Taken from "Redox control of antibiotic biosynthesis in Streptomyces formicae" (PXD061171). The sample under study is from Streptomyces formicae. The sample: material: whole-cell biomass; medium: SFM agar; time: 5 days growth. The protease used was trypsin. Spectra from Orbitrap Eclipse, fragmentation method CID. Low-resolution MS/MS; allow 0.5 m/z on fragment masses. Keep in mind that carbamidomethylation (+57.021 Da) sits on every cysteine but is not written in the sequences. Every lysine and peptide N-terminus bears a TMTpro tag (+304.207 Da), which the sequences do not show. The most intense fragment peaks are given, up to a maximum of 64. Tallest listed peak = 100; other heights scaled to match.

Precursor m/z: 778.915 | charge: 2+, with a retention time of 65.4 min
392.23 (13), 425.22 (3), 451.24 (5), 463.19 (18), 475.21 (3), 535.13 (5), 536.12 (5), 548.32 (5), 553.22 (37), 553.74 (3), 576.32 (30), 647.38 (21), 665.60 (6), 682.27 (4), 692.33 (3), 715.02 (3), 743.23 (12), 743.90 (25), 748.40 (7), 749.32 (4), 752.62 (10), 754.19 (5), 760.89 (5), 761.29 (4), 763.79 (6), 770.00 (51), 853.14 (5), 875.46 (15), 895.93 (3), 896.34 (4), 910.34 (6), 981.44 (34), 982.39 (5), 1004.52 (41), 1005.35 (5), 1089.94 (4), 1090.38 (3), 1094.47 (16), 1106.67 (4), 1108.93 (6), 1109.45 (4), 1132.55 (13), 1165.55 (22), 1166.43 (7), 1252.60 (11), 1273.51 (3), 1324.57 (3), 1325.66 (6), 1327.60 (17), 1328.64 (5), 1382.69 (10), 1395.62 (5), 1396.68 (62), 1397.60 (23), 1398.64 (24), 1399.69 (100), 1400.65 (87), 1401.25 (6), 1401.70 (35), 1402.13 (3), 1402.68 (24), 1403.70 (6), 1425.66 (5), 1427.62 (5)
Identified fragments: [(425.22, "y_3 +YSR"), (553.22, "y_4 +Q"), (682.27, "y_5 +E"), (910.34, "y_7 +EV"), (981.44, "y_8 +A"), (1094.47, "y_9 +I"), (1165.55, "y_10 +A"), (392.23, "b_1 +S"), (463.19, "b_2 +A"), (576.32, "b_3 +I"), (647.38, "b_4 +A"), (875.46, "b_6 +EV"), (1004.52, "b_7 +E"), (1132.55, "b_8 +Q"), (1382.69, "b_10 +YS"), (535.13, "y_4-H2O"), (536.12, "y_4-NH3"), (548.32, "a_3"), (748.40, "a_5"), (770.00, "parent-H2O²⁺"), (982.39, "y_8 13C"), (1005.35, "b_7 13C"), (1166.43, "y_10 13C")]
Peptide matches:
- SAIAEVEQYSR (confident)
Explained intensity: 40%; Cleavages seen: 8 of 10; Source protein: histidine kinase (KY5_7160, A0A291QKT2); Location: 260-270; Taxon: Streptomyces formicae